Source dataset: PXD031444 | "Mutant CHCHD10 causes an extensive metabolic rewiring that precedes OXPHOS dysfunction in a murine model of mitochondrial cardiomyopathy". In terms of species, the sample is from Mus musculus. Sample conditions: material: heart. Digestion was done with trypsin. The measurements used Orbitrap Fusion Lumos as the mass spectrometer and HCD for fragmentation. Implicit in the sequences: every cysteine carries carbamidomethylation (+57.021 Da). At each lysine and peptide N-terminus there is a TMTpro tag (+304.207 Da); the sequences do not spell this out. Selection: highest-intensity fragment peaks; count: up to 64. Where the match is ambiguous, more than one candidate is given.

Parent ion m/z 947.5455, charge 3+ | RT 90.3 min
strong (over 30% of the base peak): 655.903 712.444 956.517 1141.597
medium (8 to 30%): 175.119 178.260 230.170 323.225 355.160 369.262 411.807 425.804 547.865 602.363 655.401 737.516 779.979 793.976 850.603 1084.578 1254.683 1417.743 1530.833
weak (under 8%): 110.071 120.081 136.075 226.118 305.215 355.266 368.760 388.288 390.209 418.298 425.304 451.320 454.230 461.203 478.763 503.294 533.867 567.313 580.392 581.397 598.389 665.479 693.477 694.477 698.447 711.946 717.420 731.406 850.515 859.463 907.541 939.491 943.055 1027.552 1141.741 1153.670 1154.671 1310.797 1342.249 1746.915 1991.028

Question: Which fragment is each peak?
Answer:
175.119 → y1 +R
390.209 → y3 +QS
503.294 → y4 +L
602.363 → y5 +V
731.406 → y6 +E
859.463 → y7 +Q
956.517 → y8 +P
478.763 → y8++
1027.552 → y9 +A
1084.578 → y10 +G
1141.597 → y11 +G
1254.683 → y12 +I
1417.743 → y13 +Y
1530.833 → y14 +I
1746.915 → y16 +TD
1991.028 → y18 +PF
737.516 → b1 +K
369.262 → b1++
850.603 → b2 +I
425.804 → b2++
547.865 → b4++ +PF
598.389 → b5++ +T
1310.797 → b6 +D
655.903 → b6++
712.444 → b7++ +I
793.976 → b8++ +Y
850.515 → b9++ +I
907.541 → b11++ +GG
943.055 → b12++ +A
939.491 → y8-NH3
226.118 → internal-PQ
355.160 → internal-PQE
454.230 → internal-PQEV
461.203 → internal-PFTD
567.313 → internal-PQEVL
120.081 → F immonium
136.075 → Y immonium
305.215 → whole tag

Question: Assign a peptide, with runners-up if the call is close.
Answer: KIPFTDIYIGGAPQEVLQSR 99%